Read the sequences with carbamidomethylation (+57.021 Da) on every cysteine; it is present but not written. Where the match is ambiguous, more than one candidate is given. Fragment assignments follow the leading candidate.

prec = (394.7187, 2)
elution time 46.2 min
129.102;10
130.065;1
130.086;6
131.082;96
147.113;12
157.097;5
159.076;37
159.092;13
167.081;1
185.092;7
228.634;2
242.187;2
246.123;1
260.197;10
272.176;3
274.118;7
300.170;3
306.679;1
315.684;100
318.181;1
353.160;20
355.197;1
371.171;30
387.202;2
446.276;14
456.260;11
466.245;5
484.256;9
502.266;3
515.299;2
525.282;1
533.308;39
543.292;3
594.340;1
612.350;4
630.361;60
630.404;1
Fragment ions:
147.113	y1 +K
260.197	y2 +L
446.276	y3 +W
533.308	y4 +S
630.361	y5 +P
315.684	y5^2
159.076	b2 +SA
129.102	y1-H2O
130.086	y1-NH3
242.187	y2-H2O
515.299	y4-H2O
612.350	y5-H2O
306.679	y5-H2O^2
131.082	a2
157.097	int(PS-CO)
167.081	int(PS-H2O)
185.092	int(PS)
246.123	int(SW-CO)
272.176	int(WL-CO)
274.118	int(SW)
300.170	int(WL)
353.160	int(PSW-H2O)
371.171	int(PSW)
387.202	int(SWL)
484.256	int(PSWL)
159.092	Imm-W
Matches:
1. SAPSWLK: 99%
Mods: none; Elemental formula: C37H57N9O10; Error: +0.0 ppm; Matched intensity: 94%; Bond coverage: 5 of 6; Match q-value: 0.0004; From protein: 40s ribosomal protein s13 (A0A0F7SIP2)

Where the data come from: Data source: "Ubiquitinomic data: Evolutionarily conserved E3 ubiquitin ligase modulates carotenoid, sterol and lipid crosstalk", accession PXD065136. Source organism: Phaffia rhodozyma. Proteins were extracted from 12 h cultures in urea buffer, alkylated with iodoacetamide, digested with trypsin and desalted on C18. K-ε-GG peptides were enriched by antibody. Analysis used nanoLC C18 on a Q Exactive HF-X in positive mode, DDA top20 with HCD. The digest was prepared with trypsin. The fragmentation method was HCD, and the measurements were made on Q Exactive HF-X.